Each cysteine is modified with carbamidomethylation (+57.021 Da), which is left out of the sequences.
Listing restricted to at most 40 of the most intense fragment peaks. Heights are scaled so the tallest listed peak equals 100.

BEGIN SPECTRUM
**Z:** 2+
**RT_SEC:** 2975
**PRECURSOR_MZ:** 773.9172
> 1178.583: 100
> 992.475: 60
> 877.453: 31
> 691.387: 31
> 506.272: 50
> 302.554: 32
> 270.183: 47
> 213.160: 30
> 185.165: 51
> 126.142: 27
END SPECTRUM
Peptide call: LVGVSVDADGKPAYR [0.99]
Calculated monoisotopic mass: 1545.8151 Da; Backbone bonds with an ion: 7 of 14; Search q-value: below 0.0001; Source protein: Glycine dehydrogenase (decarboxylating) (gcvP, A0AAJ5SK22)
Ions assigned:
ion	m/z
y4	506.27
y6 +GK	691.39
y8 +AD	877.45
y9 +D	992.48
y11 +SV	1178.58
b2 +LV	213.16
b3 +G	270.18
a2	185.17

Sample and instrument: This one is from Microbacterium sp. Proteolysis was carried out with trypsin. Tandem mass spectra were obtained on Q Exactive HF.